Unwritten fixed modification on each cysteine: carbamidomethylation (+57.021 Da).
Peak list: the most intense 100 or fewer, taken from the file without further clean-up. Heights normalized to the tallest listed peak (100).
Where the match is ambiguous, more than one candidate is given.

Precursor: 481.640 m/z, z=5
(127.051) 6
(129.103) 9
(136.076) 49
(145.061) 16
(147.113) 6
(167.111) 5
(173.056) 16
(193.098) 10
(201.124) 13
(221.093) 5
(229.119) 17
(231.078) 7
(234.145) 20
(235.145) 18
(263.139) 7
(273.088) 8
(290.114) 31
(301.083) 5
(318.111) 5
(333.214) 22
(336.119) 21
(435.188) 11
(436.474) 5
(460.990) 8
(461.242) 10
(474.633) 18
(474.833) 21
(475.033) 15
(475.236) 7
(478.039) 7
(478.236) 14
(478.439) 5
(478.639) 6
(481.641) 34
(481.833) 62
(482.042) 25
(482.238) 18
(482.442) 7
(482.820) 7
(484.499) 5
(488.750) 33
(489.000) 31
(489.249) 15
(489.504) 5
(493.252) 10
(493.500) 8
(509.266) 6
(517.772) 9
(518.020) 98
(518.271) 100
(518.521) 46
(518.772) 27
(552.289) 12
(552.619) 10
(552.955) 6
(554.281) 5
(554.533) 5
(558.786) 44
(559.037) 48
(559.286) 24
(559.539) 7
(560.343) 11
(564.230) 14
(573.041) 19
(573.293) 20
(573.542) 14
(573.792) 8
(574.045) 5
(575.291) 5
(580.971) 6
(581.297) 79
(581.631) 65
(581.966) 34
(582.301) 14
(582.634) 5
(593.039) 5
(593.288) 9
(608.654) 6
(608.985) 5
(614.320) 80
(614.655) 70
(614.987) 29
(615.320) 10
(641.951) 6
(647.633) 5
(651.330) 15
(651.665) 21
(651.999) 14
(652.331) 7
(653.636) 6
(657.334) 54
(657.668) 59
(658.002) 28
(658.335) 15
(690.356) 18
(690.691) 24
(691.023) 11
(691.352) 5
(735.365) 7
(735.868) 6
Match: DGYVEVSGKHEEKQ[+0.9840]QEGGIVSK (confidence 55%); alternatively DGYVEVSGKHEEKQQ[+0.9840]EGGIVSK (confidence 45%)
The fragments leave the site open.
Taxon: Homo sapiens
Observed mass: 2403.164 Da
Ions assigned, assuming the first: 129.103: y1-H2O; 136.076: immonium Y; 145.061: a2; 147.113: y1; 167.111: y3^2; 173.056: b2; 234.145: y2; 318.111: b3-H2O; 333.214: y3; 336.119: b3; 435.188: b4; 478.039: precursor-H2O^5; 478.236: precursor-NH3^5; 478.439: precursor-NH3^5+i; 478.639: precursor-NH3^5+2i; 481.641: precursor^5; 552.289: y15^3; 552.619: y15^3+i; 552.955: y15^3+2i; 560.343: y6; 564.230: b5; 581.297: y16^3; 581.631: y16^3+i; 581.966: y16^3+2i; 582.301: y16^3+3i; 614.320: y17^3; 614.655: y17^3+i; 614.987: y17^3+2i; 615.320: y17^3+3i; 653.636: b18^3; 657.334: y18^3; 657.668: y18^3+i; 658.002: y18^3+2i; 658.335: y18^3+3i; 690.356: y19^3; 690.691: y19^3+i; 691.023: y19^3+2i; 691.352: y19^3+3i; 735.365: y13^2; 735.868: y13^2+i

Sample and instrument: Species sampled: Homo sapiens. The enzyme used for digestion was trypsin. Precursor fragmentation: HCD.